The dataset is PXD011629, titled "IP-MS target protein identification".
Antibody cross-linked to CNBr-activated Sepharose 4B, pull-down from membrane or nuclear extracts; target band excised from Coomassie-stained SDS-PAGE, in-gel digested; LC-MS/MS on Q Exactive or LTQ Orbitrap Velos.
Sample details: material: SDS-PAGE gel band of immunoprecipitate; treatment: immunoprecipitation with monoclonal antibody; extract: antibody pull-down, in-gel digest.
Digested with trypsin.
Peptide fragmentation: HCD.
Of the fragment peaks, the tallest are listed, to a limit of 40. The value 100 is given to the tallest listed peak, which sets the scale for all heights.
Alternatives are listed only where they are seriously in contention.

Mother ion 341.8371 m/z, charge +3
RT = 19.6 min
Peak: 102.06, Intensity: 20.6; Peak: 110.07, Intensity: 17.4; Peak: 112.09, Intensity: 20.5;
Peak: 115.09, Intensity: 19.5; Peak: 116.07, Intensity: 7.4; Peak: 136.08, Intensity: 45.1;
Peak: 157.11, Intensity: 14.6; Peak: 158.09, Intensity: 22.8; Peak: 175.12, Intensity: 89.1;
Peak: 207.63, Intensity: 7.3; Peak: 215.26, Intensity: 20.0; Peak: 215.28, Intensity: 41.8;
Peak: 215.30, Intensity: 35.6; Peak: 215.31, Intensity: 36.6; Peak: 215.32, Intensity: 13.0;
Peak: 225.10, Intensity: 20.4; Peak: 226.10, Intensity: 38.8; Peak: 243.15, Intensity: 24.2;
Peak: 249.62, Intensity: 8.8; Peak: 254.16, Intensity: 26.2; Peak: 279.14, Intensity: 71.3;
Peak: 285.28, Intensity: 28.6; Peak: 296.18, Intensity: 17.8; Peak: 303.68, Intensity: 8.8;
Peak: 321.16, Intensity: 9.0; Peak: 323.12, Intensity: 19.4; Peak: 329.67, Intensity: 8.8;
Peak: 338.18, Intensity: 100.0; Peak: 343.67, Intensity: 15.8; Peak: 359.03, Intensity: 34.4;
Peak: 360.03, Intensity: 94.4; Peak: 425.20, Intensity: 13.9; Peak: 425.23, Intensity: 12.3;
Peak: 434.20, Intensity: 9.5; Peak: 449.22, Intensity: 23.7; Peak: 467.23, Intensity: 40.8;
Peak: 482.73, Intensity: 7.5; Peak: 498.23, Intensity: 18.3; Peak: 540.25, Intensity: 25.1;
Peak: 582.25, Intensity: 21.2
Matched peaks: 338.18 y2, 175.12 y1, 279.14 b4(2+), 136.08 immonium Y, 467.23 y3, 540.25 b4-NH3, 449.22 y3-H2O, 158.09 y1-NH3, 582.25 y4, 102.06 immonium E, 112.09 immonium R-NH3, 296.18 b2-NH3, 343.67 b5(2+), 157.11 b2(2+), 425.20 b6(2+), 425.23 b3-NH3, 434.20 y6(2+), 321.16 y2-NH3
Possible identities:
#1 RREDEYR: 99%
Modified residues: none
Precursor mass error: +0.1 ppm
Explained intensity: 52%
Bond coverage: 6 of 6
Measured neutral mass: 1022.489 Da
Order taken from the database: none